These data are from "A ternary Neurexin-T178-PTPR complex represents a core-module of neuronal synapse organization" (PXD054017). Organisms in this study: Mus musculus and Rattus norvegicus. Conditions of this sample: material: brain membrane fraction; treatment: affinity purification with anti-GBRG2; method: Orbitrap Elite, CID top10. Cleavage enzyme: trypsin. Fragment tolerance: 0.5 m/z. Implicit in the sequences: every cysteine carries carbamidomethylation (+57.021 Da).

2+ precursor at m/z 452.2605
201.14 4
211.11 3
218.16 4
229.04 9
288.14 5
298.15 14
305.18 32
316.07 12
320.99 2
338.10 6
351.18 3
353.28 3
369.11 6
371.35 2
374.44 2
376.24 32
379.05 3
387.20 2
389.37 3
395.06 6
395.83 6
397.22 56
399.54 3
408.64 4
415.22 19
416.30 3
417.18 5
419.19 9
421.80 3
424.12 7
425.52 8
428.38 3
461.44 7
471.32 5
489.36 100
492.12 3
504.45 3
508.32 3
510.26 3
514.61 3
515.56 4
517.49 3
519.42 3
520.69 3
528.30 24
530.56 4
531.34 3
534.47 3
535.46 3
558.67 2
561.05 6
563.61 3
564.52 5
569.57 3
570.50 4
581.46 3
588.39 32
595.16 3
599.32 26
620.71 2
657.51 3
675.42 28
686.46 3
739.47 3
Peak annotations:
  489.36 y5
  397.22 b4-H2O
  588.39 y6
  305.18 y3
  376.24 y4
  675.42 y7
  599.32 b6
  528.30 b5
  415.22 b4
  298.15 b3-H2O
  316.07 b3
  229.04 b2
  471.32 y5-H2O
  218.16 y2
  686.46 b7
  416.30 b4 isotope
  510.26 b5-H2O
  211.11 b2-H2O
  739.47 b8-H2O
Best hit: (fo)-SLSVIASAK (confidence 85%) or other (confidence 15%)
Elemental formula: C39H70N10O14
Share of listed intensity explained: 70%
Bonds covered: 6 of 8
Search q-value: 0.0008
Precursor neutral mass: 902.506 Da